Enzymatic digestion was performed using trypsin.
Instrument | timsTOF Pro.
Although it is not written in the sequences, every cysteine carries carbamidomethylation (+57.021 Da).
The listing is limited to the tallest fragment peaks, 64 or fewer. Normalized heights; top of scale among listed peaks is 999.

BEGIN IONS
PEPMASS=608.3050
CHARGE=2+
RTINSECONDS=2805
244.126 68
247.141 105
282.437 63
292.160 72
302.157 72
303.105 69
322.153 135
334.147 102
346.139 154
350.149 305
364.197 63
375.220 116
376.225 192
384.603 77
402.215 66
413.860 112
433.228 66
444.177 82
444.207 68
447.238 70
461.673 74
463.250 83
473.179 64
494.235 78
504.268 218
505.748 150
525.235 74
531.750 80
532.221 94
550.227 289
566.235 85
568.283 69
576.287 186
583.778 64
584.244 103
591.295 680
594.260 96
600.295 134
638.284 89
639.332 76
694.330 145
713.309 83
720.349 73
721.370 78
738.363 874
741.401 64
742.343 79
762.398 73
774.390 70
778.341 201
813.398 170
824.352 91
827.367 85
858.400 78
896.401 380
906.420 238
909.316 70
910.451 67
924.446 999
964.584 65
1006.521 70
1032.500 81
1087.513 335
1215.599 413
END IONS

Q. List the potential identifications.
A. KYWFSEIDK
Confidence in the match: very high

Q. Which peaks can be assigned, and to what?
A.
| m/z | ion |
|---|---|
| 375.220 | y3 |
| 504.268 | y4 |
| 591.295 | y5 |
| 738.363 | y6 |
| 924.446 | y7 |
| 1087.513 | y8 |
| 292.160 | b2 |
| 244.126 | y2-18 |
| 720.349 | y6-18 |
| 906.420 | y7-18 |
| 694.330 | b5-18 |
| 824.352 | b6-17 |
| 1215.599 | prec |
| 322.153 | internal YW-28 |
| 350.149 | internal YW |
| 550.227 | internal WFSE |
| 584.244 | internal YWFS |